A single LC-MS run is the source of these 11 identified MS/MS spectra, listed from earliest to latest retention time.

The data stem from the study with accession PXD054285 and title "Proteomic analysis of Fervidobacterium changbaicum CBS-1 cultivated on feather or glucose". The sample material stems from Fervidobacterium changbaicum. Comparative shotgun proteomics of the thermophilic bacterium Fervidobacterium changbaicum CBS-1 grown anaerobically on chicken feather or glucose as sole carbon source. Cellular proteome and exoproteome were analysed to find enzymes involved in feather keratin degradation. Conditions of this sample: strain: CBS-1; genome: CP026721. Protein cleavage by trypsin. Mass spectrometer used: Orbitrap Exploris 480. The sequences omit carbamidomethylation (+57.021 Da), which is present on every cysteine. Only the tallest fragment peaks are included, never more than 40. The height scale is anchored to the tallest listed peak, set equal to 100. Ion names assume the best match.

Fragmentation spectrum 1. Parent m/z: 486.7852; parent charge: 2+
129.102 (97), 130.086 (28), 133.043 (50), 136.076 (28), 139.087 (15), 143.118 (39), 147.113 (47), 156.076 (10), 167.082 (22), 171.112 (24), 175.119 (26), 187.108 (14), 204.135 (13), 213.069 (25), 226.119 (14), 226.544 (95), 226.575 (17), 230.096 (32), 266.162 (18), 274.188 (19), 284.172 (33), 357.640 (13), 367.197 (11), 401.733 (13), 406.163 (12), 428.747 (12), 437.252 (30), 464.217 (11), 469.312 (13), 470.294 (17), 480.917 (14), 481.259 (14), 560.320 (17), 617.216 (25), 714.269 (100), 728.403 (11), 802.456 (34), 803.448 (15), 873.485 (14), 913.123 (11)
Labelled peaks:
- y1-H2O, 129.102
- y1, 147.113
- a2, 143.118
- y6, 802.456
- y2, 284.172
- y7++, 437.252
- immonium Y, 136.076
- y1-NH3, 130.086
- b2, 171.112
- y2-H2O, 266.162
- y4, 560.320
- y7, 873.485
- y6++, 401.733
Proposed sequence: VANKYIHK
P(correct): 0.95
Calculated monoisotopic mass: 971.5553 Da

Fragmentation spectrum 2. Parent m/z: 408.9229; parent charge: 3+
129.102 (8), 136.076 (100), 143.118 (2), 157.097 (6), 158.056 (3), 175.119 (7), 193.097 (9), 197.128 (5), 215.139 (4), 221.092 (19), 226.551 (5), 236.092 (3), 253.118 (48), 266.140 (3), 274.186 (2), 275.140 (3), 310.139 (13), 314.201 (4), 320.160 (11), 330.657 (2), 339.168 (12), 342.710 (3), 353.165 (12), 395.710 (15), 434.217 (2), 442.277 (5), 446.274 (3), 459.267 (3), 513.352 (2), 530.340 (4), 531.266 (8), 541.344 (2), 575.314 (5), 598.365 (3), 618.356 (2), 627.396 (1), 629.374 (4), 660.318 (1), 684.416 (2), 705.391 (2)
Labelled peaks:
- y1, 175.119
- b4, 442.277
- y5, 530.340
- y6++, 314.201
- b6, 598.365
- y7++, 342.710
- y7, 684.416
- b5, 541.344
- a5, 513.352
- y6, 627.396
Proposed sequence: RLTAVGPGGLKR
P(correct): 0.90
Calculated monoisotopic mass: 1223.7462 Da

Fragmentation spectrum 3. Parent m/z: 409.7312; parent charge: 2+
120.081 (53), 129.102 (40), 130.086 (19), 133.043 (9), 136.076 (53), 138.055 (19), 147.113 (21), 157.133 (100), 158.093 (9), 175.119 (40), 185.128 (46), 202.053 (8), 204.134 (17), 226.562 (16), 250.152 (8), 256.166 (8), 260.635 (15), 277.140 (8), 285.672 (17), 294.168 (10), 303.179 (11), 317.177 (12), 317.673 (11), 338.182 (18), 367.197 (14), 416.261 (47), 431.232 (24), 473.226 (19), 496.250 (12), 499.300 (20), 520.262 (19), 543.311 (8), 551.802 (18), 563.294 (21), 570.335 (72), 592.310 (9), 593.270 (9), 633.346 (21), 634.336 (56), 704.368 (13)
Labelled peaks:
- a2, 157.133
- y6-CH4SO, 570.335
- y6, 634.336
- y4, 416.261
- b2, 185.128
- y1, 175.119
- y5, 563.294
- y5-CH4SO, 499.300
- y6-CH4SO++, 285.672
- y6++, 317.673
- y1-NH3, 158.093
- b3, 256.166
Proposed sequence: ALAM[Oxidation]GALR
P(correct): 0.98
Calculated monoisotopic mass: 817.4480 Da

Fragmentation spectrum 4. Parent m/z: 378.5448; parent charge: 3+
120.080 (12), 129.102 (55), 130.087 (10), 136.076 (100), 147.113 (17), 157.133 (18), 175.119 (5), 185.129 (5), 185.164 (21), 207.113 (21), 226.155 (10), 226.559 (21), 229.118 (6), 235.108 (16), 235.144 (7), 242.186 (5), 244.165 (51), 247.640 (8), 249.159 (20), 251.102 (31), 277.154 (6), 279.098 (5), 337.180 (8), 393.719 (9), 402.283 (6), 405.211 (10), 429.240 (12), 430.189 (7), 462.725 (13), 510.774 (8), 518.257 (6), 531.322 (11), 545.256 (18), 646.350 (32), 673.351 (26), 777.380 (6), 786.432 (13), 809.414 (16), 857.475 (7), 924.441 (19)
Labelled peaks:
- immonium Y, 136.076
- y1-H2O, 129.102
- y2, 244.165
- y6, 673.351
- YA-CO internal, 207.113
- a2, 249.159
- y5, 545.256
- AL-CO internal, 157.133
- y1, 147.113
- YA internal, 235.108
- y7, 786.432
- y8++, 429.240
- y2-H2O, 226.155
- y1-NH3, 130.087
- y7++, 393.719
- y6++, 337.180
- y9++, 510.774
- y8, 857.475
- b2, 277.154
- AL internal, 185.129
- LK internal, 242.186
Proposed sequence: IYALKDGEPK
P(correct): 0.99
Calculated monoisotopic mass: 1132.6128 Da

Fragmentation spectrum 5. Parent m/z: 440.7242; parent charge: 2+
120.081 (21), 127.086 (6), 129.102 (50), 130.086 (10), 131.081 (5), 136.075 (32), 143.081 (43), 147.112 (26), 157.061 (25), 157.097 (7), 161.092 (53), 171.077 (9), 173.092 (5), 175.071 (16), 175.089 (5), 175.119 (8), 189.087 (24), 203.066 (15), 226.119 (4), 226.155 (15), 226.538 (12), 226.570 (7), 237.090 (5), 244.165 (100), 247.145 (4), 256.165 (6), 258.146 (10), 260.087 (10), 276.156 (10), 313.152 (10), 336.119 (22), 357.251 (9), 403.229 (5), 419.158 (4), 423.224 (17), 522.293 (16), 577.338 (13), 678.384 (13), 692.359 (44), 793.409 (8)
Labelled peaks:
- y1-H2O, 129.102
- y1, 147.112
- immonium F, 120.081
- y3, 423.224
- a2, 175.071
- y4, 522.293
- b2, 203.066
- y6, 678.384
- b3, 260.087
- y2-H2O, 258.146
- y2, 276.156
- y1-NH3, 130.086
- y7, 793.409
- GVV internal, 256.165
Proposed sequence: SDGVVFEK
P(correct): 0.99
Calculated monoisotopic mass: 879.4338 Da

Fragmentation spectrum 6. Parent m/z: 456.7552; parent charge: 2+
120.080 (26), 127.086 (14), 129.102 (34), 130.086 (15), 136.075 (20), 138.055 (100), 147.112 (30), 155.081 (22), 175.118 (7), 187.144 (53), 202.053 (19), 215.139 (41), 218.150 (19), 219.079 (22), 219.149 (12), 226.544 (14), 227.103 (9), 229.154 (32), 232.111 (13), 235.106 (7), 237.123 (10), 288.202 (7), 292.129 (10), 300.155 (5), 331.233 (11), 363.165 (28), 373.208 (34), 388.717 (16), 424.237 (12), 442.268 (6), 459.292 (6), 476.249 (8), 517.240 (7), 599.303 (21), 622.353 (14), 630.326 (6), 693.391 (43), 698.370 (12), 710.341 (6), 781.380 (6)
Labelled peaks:
- a2, 187.144
- b2, 215.139
- y3, 373.208
- y1-H2O, 129.102
- y1, 147.112
- y5, 599.303
- y1-NH3, 130.086
- y6, 698.370
- y5++, 300.155
Proposed sequence: TLVPEPEK
P(correct): 0.95
Calculated monoisotopic mass: 911.4964 Da
Probably mixed in: AM[Oxidation]AYQIAK (2+), giving y2 218.150, b2 219.079, y3 331.233, y4 459.292, y5 622.353, y6 693.391

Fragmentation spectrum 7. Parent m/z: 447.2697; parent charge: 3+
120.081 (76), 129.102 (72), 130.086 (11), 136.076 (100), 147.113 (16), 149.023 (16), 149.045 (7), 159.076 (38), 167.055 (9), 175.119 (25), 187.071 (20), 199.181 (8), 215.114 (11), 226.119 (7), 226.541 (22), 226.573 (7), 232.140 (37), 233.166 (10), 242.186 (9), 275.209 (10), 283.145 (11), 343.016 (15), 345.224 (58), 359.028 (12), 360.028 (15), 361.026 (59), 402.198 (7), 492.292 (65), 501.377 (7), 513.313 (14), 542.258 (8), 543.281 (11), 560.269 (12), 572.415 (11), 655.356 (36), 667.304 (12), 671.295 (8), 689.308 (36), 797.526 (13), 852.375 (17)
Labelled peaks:
- y1-H2O, 129.102
- a2, 159.076
- b2, 187.071
- y1, 147.113
- y7, 797.526
- b5, 543.281
- y5, 572.415
- y1-NH3, 130.086
- y2, 275.209
- y4, 501.377
Proposed sequence: DAIKDPQALIKK
P(correct): 0.90
Calculated monoisotopic mass: 1338.7871 Da

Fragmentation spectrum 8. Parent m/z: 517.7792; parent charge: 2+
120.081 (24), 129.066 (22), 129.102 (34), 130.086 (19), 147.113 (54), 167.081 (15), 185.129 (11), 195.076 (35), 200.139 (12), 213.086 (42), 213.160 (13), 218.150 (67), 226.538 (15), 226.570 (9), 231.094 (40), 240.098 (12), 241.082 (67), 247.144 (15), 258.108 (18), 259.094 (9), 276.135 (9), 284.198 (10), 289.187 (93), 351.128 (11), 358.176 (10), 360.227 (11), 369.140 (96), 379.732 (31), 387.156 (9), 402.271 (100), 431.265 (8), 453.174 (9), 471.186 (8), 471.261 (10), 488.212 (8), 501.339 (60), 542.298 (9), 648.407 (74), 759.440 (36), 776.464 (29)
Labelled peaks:
- y4, 402.271
- b3-H2O, 369.140
- y3, 289.187
- y6, 648.407
- b2-H2O, 241.082
- y2, 218.150
- y5, 501.339
- y1, 147.113
- a2, 231.094
- y7-NH3, 759.440
- y1-H2O, 129.102
- y7, 776.464
- immonium F, 120.081
- y1-NH3, 130.086
- EQ internal, 258.108
- FV internal, 247.144
- VL internal, 213.160
- y2-H2O, 200.139
- EQ-H2O internal, 240.098
- LA internal, 185.129
- FVL internal, 360.227
- VLA internal, 284.198
- b2, 259.094
- QF internal, 276.135
- FVLA internal, 431.265
Proposed sequence: EEQFVLAAK
P(correct): 0.99
Calculated monoisotopic mass: 1033.5444 Da

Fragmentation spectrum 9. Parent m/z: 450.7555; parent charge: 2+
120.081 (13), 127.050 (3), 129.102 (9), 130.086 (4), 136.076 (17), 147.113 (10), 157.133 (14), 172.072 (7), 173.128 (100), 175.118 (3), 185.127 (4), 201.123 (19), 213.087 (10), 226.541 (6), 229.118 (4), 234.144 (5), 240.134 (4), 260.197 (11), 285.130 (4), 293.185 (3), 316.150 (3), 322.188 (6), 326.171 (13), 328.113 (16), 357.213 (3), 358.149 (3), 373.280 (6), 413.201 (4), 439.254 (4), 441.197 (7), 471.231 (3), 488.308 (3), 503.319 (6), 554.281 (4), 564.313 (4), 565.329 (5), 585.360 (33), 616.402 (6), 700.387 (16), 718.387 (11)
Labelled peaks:
- a2, 173.128
- y5, 585.360
- b2, 201.123
- y6, 700.387
- DPD internal, 328.113
- LDP internal, 326.171
- y2, 260.197
- y1, 147.113
- DP internal, 213.087
- y1-H2O, 129.102
- LDPD internal, 441.197
- y3, 373.280
- b4, 413.201
- LD internal, 229.118
- y1-NH3, 130.086
- PDIL internal, 439.254
- y4, 488.308
- b3, 316.150
- y5++, 293.185
Proposed sequence: SLDPDILK
P(correct): 0.99
Calculated monoisotopic mass: 899.4964 Da

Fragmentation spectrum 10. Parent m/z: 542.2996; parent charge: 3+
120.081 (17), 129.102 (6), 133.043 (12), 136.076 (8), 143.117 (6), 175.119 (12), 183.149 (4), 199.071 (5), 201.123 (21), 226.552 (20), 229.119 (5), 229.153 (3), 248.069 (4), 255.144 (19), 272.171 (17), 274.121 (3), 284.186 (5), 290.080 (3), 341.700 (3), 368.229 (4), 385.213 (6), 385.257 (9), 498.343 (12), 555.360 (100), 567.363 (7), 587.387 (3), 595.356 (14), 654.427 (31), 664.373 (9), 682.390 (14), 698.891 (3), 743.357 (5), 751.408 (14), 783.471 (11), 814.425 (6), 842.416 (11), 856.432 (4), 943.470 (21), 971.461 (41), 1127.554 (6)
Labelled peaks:
- y5, 555.360
- b8, 971.461
- y6, 654.427
- a8, 943.470
- a2, 201.123
- y2-NH3, 255.144
- y2, 272.171
- b5, 595.356
- b6, 682.390
- immonium C(cam), 133.043
- y4, 498.343
- y1, 175.119
- b7, 842.416
- y7, 783.471
- y3, 385.257
- b6-H2O, 664.373
- a5, 567.363
- b3, 385.213
- b10, 1127.554
- a7, 814.425
- b2, 229.119
- SC internal, 248.069
- y3-NH3, 368.229
- y12++, 698.891
- b6++, 341.700
- CE internal, 290.080
Proposed sequence: DIRPISCEVGLLPR
P(correct): 0.99
Calculated monoisotopic mass: 1623.8767 Da

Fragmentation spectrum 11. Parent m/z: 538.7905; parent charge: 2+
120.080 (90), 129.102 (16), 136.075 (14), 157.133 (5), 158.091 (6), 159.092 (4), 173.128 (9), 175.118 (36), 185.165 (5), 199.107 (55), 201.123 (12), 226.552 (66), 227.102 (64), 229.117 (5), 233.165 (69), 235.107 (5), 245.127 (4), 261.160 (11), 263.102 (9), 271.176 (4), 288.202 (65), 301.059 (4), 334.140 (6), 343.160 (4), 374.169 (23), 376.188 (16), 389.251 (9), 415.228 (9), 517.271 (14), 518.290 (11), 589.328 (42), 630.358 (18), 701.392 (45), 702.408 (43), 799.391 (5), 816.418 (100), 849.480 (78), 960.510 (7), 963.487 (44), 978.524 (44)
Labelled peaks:
- y7, 816.418
- immonium F, 120.080
- a2, 233.165
- y2, 288.202
- y6, 701.392
- y8, 963.487
- y1, 175.118
- y5, 630.358
- b3, 376.188
- y4, 517.271
- DI-CO internal, 201.123
- b2, 261.160
- FD internal, 263.102
- FDA internal, 334.140
- y1-NH3, 158.091
- y7-NH3, 799.391
- DI internal, 229.117
- FD-CO internal, 235.107
- LND internal, 343.160
- y2-NH3, 271.176
Proposed sequence: IFDALNDIR
P(correct): 0.99
Calculated monoisotopic mass: 1075.5662 Da